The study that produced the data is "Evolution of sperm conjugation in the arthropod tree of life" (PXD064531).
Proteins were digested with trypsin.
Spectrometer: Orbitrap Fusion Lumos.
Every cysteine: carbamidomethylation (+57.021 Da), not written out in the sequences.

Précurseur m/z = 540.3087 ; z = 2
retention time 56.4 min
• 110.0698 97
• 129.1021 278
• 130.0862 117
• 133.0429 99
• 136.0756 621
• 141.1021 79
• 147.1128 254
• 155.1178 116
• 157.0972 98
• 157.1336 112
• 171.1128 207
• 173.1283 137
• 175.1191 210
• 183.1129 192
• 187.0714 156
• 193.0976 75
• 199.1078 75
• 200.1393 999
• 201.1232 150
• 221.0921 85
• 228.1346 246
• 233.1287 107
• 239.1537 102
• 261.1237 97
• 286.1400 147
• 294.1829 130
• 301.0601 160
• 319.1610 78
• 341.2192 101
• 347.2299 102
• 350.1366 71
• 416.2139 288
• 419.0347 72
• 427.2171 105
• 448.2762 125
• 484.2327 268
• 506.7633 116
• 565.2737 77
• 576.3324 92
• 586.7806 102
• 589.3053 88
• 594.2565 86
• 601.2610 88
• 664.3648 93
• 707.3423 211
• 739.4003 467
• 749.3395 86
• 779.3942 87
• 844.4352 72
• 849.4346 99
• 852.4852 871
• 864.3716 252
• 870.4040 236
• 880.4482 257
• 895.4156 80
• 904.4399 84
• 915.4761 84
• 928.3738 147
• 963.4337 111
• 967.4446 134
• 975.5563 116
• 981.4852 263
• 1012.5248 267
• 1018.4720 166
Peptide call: NILYQTTVK, very high
Formula: C49H82N12O15; Error: +0.5 ppm; Measured neutral mass: 1078.603 Da
Marked peaks:
147.1128  y1
347.2299  y3
448.2762  y4
576.3324  y5
739.4003  y6
852.4852  y7
228.1346  b2
341.2192  b3
129.1021  y1-H2O
130.0862  y1-NH3
200.1393  a2
136.0756  Imm-Y
Apparently also in the isolation window: YGEVCPANWKPGDK [z=3] - b2 221.0921, y3 319.1610, b3 350.1366, y4 416.2139, y7 844.4352, y8 915.4761, y9 1012.5248